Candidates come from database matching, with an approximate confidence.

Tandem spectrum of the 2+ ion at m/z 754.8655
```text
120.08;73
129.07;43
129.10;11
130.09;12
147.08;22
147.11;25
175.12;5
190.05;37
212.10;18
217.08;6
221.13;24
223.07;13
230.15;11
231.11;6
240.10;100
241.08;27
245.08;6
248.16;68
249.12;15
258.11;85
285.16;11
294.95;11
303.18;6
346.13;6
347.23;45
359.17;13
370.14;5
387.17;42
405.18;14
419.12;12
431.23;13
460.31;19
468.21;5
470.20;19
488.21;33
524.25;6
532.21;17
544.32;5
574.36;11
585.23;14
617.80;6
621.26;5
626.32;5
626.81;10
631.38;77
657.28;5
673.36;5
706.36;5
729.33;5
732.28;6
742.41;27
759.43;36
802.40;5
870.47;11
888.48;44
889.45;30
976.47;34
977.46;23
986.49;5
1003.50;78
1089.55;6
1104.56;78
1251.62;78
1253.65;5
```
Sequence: EQFTDEQGNIVTK
Confidence: very high
Modifications: none | Molecular formula: C64H101N17O25 | Calculated monoisotopic mass: 1507.7155 Da | Mass error: +0.7 ppm | Intensity explained: 72% | Backbone bonds with an ion: 11 of 12 | Source protein: Ankyrin-1 (ANK1, P16157) | Protein's organism: Homo sapiens | Residues the ladder does not order: E1-Q2
Assigned peaks: 120.08 [imm F], 129.10 [y1-H2O], 130.09 [y1-NH3], 147.11 [y1], 217.08 [internal-TD], 221.13 [internal-FT-CO], 230.15 [y2-H2O], 231.11 [internal-FT-H2O], 240.10 [b2-H2O], 241.08 [b2-NH3], 245.08 [internal-DE], 248.16 [y2], 249.12 [internal-FT], 258.11 [b2], 285.16 [internal-GNI], 347.23 [y3], 387.17 [b3-H2O], 405.18 [b3], 460.31 [y4], 488.21 [b4-H2O], 574.36 [y5], 617.80 [y11-NH3^2], 621.26 [b5], 631.38 [y6], 732.28 [b6-H2O], 742.41 [y7-NH3], 759.43 [y7], 870.47 [y8-H2O], 888.48 [y8], 1003.50 [y9], 1104.56 [y10], 1251.62 [y11]

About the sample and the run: Sample species: Homo sapiens. Spectra were acquired by HCD fragmentation.